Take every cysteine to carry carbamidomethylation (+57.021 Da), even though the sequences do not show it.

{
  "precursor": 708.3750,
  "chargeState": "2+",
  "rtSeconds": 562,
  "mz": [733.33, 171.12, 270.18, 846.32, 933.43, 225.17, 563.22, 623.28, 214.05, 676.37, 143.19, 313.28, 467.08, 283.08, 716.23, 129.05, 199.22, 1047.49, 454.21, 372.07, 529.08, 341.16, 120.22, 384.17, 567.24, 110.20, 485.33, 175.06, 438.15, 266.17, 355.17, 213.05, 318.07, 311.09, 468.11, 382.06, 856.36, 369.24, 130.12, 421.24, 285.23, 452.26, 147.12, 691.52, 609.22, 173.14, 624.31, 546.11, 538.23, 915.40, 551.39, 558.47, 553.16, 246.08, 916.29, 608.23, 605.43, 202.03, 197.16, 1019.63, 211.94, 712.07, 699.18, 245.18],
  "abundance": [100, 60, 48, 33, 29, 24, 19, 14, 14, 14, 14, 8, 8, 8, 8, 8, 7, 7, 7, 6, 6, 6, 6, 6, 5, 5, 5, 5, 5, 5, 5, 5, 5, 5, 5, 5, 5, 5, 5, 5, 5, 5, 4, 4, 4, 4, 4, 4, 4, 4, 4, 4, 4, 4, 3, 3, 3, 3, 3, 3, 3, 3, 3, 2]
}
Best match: VAVVNSLGLNNCR
ID confidence: 99%
Modifications: only the fixed ones
Formula: C58H102N20O19S
Mass error: +0.3 ppm
Peaks accounted for:
143.19  a2
171.12  b2
175.06  y1
270.18  b3
318.07  y2-NH3
341.16  a4
369.24  b4
563.22  y4
623.28  y11(2+)
676.37  y5
733.33  y6
846.32  y7
915.40  y8-H2O
933.43  y8
1047.49  y9

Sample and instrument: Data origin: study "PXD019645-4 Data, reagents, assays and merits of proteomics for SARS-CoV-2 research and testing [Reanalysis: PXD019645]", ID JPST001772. Digestion protease: trypsin. The spectra were recorded on Orbitrap Fusion Lumos. MS2 resolution: low (0.5 m/z tolerance).